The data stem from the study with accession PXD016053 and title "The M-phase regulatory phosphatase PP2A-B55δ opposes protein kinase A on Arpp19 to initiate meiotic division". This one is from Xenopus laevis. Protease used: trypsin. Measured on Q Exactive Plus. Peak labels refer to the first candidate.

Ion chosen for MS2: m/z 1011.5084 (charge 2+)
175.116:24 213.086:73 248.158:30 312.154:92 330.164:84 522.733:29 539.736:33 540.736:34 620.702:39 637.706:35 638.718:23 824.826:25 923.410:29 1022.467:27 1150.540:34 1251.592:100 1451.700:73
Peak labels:
213.09	b_2-H2O
248.16	y_2
312.15	b_3-H2O
330.16	b_3
923.41	y_8
1022.47	y_9
1150.54	y_11
1251.59	y_12
1451.70	y_14
Match: ETVLQSITGAVNDSVEMTK
Probability correct: 0.90
Mods: none; Elemental formula: C84H144N22O33S; Theoretical neutral mass: 2020.9987 Da; Error: +1.8 ppm; Share of listed intensity explained: 69%; Backbone bonds with an ion: 7 of 18; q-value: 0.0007; Taxon: Xenopus laevis; Neutral mass: 2021.002 Da